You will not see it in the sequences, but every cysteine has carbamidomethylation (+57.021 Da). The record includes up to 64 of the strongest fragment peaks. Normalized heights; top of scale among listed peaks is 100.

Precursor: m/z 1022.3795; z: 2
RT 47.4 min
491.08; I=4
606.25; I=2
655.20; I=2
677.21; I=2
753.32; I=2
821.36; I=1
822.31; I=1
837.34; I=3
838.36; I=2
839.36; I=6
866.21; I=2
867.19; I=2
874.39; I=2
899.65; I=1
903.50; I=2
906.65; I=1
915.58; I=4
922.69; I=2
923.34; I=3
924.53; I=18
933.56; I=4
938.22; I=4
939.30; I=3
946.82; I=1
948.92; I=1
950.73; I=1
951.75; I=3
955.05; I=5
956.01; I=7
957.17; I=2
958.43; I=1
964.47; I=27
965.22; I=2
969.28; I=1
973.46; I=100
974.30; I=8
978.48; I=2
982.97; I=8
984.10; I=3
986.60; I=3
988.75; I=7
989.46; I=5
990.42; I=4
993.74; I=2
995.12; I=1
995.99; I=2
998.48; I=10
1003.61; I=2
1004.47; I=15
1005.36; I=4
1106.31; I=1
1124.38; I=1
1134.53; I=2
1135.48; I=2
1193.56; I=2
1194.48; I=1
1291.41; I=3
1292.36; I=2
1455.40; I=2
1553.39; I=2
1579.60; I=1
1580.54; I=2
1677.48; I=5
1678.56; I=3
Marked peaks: 491.08 = y(5); 606.25 = y(6) +D; 837.34 = y(8) +CA; 938.22 = y(9) +T; 1291.41 = y(11) +S[+79.9663]W; 1580.54 = y(14) +SSD; 1677.48 = y(15) +P; 839.36 = y(15)++; 922.69 = y(16)++ +S[+79.9663]; 753.32 = b(7); 1579.60 = y(15)-H3PO4; 655.20 = b(7)-H3PO4; 1455.40 = b(13)-H3PO4; 973.46 = precursor-H3PO4++; 838.36 = y(8) M+1; 939.30 = y(9) M+1; 1292.36 = y(11) M+1; 1678.56 = y(15) M+1
Top hit: AKS[+79.9663]PSSDS[+79.9663]WTCADASTGR (prob. 95%)
Mods: phosphorylation on S3 and phosphorylation on S8; Chemical formula: C75H120N24O37P2S; Cleavages seen: 8 of 17; Taxon: Mus musculus

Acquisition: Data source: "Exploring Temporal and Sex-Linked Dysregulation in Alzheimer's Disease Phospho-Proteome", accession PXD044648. Organism: Mus musculus. The proteins underwent trypsin digestion. The mass spectrometer used was LTQ Orbitrap Elite, with CID as the fragmentation method. Fragments were measured at unit resolution, so match them within 0.5 m/z.